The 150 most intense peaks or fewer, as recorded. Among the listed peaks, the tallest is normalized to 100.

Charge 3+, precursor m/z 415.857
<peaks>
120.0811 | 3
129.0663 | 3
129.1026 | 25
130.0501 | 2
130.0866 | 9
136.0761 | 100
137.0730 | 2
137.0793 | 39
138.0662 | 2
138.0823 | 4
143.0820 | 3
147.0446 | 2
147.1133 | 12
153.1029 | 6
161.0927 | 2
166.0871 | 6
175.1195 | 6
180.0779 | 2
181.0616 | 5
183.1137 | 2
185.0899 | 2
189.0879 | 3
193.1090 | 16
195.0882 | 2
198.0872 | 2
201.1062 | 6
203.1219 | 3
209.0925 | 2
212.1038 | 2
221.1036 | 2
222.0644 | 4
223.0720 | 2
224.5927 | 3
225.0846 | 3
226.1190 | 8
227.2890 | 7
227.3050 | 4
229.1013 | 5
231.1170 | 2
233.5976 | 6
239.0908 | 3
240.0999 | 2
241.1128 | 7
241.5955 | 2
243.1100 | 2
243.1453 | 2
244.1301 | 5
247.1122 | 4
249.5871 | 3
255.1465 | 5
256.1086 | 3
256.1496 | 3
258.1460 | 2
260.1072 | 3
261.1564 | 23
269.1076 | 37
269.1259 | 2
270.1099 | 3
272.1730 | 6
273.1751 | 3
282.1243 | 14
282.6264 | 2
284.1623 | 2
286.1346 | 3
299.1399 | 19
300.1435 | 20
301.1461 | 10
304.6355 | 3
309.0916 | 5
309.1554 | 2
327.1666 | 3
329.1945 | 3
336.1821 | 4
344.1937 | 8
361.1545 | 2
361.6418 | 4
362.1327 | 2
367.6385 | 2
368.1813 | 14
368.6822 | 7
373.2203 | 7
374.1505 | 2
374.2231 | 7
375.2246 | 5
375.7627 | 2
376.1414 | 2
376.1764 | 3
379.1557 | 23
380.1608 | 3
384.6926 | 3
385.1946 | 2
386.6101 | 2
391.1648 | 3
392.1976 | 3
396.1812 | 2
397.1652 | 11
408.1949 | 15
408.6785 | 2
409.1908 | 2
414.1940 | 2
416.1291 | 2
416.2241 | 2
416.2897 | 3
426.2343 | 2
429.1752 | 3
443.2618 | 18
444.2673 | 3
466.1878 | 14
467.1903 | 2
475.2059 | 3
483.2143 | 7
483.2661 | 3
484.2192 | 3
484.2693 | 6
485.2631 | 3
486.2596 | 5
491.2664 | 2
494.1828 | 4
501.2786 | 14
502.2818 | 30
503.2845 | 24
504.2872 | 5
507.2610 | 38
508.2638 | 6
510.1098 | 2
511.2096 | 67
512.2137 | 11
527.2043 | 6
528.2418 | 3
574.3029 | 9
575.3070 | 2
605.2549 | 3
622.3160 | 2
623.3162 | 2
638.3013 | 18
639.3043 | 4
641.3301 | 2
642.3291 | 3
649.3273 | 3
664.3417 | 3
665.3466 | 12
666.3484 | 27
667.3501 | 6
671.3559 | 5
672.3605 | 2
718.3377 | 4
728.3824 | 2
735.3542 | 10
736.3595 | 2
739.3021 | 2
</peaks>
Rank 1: HMQNPMVM(+15.99)NK
ID confidence: 95%
Mods: oxidation on M8 | Molecular formula: C50H84N16O15S3 | Calculated mass: 1244.5464 Da | Share of listed intensity explained: 40% | Bonds covered: 8 of 9 | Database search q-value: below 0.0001 | Order not shown by the fragments: H1-M2
Assignments: 147.1133 -> y_1, 261.1564 -> y_2, 408.1949 -> y_3, 507.2610 -> y_4, 638.3013 -> y_5, 735.3542 -> y_6, 368.1813 -> y_6^2, 269.1076 -> b_2, 397.1652 -> b_3, 511.2096 -> b_4, 256.1086 -> b_4^2, 304.6355 -> b_5^2, 739.3021 -> b_6, 129.1026 -> y_1-18, 130.0866 -> y_1-17, 243.1453 -> y_2-18, 244.1301 -> y_2-17, 344.1937 -> y_3-64, 391.1648 -> y_3-17, 443.2618 -> y_4-64, 574.3029 -> y_5-64, 671.3559 -> y_6-64, 336.1821 -> y_6-64^2, 379.1557 -> b_3-18, 494.1828 -> b_4-17, 361.1545 -> b_6-18^2, 361.6418 -> b_6-17^2, 241.1128 -> a_2, 483.2143 -> a_4, 374.1505 -> MQN internal, 475.2059 -> PMVM(+15.99) internal, 270.1099 -> b_2 13C, 368.6822 -> y_6^2 13C, 380.1608 -> b_3-18 13C, 444.2673 -> y_4-64 13C, 484.2192 -> a_4 13C, 508.2638 -> y_4 13C, 512.2137 -> b_4 13C, 575.3070 -> y_5-64 13C, 639.3043 -> y_5 13C, 672.3605 -> y_6-64 13C, 736.3595 -> y_6 13C

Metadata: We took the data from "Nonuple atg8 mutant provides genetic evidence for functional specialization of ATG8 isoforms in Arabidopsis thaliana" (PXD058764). Taxonomy: Arabidopsis thaliana. Sample conditions: strain: Col-0; material: seedlings, 7-day-old; extract: streptavidin pull-down of biotinylated proteins, on-bead trypsin digest. The proteins had been digested by trypsin. The measurements used Orbitrap Exploris 480 as the mass spectrometer and HCD for fragmentation.